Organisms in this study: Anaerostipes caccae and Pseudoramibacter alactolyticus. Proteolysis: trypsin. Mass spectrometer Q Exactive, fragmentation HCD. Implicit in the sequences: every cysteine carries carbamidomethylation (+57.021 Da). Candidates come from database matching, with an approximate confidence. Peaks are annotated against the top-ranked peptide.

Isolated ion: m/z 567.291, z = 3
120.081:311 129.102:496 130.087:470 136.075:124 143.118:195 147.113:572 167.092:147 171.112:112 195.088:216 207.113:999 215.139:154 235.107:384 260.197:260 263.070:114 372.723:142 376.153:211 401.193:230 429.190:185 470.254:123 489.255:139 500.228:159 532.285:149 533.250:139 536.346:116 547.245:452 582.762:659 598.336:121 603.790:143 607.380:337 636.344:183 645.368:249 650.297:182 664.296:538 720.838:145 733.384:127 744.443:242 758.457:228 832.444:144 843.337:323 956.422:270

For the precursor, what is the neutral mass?
1698.851 Da, where the mass equals 3 times (m/z − 1.00728).

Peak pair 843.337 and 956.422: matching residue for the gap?
The match is leucine or isoleucine (L/I): gap 113.085, residue mass 113.084.

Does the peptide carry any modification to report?
No, there is none to report.

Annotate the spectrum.
mz,ion
120.081,F immonium
129.102,y1-H2O
130.087,y1-NH3
136.075,Y immonium
147.113,y1
167.092,internal GH-CO
195.088,internal GH
207.113,a2
235.107,b2
260.197,y2
372.723,y6^2
401.193,a4
429.190,b4
489.255,y14^3
500.228,b5
536.346,y4
547.245,b11^2
582.762,b12^2
607.380,y5
636.344,y12^2
664.296,b13^2
720.838,b14^2
733.384,y14^2
744.443,y6
843.337,b9
956.422,b10

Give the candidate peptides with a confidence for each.
1. SFGHAGDGNLHAYILK [0.99]